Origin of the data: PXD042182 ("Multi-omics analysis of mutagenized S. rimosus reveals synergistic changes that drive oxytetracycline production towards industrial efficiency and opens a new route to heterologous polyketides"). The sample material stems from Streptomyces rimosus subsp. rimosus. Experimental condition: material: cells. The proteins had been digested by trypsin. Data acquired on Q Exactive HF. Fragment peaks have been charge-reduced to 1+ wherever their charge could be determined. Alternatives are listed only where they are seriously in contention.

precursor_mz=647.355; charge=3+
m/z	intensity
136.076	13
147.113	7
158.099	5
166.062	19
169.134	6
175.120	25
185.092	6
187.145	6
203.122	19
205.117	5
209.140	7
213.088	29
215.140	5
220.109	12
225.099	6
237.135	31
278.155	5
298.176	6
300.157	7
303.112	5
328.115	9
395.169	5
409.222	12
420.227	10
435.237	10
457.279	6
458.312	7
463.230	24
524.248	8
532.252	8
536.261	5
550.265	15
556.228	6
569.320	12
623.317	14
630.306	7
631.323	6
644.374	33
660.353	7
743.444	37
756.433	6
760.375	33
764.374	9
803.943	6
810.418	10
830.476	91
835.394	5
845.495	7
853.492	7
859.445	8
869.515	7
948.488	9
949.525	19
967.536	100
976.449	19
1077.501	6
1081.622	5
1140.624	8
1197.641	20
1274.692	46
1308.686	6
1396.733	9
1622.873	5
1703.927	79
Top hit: VHPPLAQGPALVHVDAYR
ID confidence: 99%
Explained intensity: 28%; Backbone bonds with an ion: 11 of 17; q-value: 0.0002; Taxon: Streptomyces rimosus; Observed mass: 1939.043 Da; Order taken from the database: V1-H2, P4-L5, A6-Q7, P9-L11, A16-Y17
Ion assignments:
1703.927	y_16
760.375	y_6
237.135	b_2
175.120	y_1
1197.641	y_11
623.317	y_5
136.076	immonium Y
409.222	y_3
1396.733	y_13
859.445	y_7
524.248	y_4
1140.624	y_10
209.140	a_2
803.943	y_15(2+)
1081.622	b_11